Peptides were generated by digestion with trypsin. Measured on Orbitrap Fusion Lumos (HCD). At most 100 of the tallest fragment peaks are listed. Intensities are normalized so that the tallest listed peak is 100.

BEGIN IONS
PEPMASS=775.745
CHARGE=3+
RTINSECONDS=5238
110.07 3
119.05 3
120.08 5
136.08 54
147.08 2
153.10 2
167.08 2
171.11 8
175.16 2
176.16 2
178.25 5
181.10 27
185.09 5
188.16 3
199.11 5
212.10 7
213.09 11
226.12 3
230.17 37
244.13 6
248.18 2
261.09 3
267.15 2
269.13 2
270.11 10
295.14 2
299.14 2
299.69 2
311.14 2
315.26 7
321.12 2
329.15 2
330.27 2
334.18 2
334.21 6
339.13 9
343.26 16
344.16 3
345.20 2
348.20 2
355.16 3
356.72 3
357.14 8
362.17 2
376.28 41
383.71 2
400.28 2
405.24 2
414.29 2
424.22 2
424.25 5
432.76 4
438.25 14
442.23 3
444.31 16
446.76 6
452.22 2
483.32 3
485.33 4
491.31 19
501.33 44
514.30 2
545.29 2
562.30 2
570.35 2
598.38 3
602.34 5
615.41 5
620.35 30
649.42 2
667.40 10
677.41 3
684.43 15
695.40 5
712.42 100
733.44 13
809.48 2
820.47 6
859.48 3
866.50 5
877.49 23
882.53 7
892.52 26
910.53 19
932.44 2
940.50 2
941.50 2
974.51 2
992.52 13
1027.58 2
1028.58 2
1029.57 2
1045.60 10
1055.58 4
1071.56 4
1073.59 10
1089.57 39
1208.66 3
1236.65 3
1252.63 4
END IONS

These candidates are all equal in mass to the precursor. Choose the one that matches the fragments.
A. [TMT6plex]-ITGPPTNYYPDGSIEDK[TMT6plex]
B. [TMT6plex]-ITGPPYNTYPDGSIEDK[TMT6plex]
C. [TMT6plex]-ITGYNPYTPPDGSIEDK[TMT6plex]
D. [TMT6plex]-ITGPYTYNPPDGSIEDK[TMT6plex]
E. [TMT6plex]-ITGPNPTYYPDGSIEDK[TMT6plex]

Candidate E.

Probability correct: 99%
Peak assignments: y1 = 376.28; y2 = 491.31; y3 = 620.35; y4 = 733.44; y5 = 820.47; y6 = 877.49; y7 = 992.52; y8 = 1089.57; y8++ = 545.29; y9 = 1252.63; b1 = 343.26; b2 = 444.31; b3 = 501.33; b4 = 598.38; b5 = 712.42; b6 = 809.48; b7 = 910.53; b8 = 1073.59; b9 = 1236.65; y3-H2O = 602.34; y6-H2O = 859.48; y7-H2O = 974.51; y8-H2O = 1071.56; b3-H2O = 483.32; b5-NH3 = 695.40; b7-H2O = 892.52; b8-H2O = 1055.58; a1 = 315.26; a5 = 684.43; a7 = 882.53; a8 = 1045.60; a9 = 1208.66; int PT-CO = 171.11; int PT-H2O = 181.10; int PD-CO = 185.09; int PT = 199.11; int PN = 212.10; int PD = 213.09; int GPN = 269.13; int PDG = 270.11; int PTY-H2O = 344.16; int PDGS = 357.14; int PTY = 362.17; immonium Y = 136.08; tag ion = 230.17